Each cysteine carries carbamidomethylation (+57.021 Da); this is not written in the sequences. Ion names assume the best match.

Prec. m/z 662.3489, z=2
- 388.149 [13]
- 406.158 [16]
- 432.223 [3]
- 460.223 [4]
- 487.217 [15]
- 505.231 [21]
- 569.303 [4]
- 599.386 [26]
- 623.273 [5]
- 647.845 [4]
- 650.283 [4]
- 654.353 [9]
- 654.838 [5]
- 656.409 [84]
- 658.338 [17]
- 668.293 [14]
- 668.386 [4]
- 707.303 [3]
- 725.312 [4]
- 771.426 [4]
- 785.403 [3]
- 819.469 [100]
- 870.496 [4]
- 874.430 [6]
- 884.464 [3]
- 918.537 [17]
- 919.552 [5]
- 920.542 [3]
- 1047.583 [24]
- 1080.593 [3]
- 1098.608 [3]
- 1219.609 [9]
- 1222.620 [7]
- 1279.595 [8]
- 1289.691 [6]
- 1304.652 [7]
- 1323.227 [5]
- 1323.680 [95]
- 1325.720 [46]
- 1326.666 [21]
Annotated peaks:
  599.386 y4
  656.409 y5 +G
  819.469 y6 +Y
  918.537 y7 +V
  1047.583 y8 +E
  406.158 b3 +EFE
  505.231 b4 +V
  668.293 b5 +Y
  725.312 b6 +G
  388.149 b3-H2O
  487.217 b4-H2O
  650.283 b5-H2O
  707.303 b6-H2O
First choice: EFEVYGPIK(hib)R
How sure: probable
Next best: -
PTMs: hydroxyisobutyrylation on K9 | Monoisotopic mass: 1322.6871 Da | Precursor mass error: -2.9 ppm | Matched intensity: 54% | Protein's organism: Mus musculus | Residues whose order the peaks leave open: E1-F2, P7-R10

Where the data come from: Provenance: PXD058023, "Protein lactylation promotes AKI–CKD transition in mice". The biological source of the sample is Mus musculus. Sample conditions: material: kidney. Digestion: trypsin. Acquired on timsTOF Pro. The peak lists were processed by MaxQuant, which moves fragments of known charge to their 1+ m/z.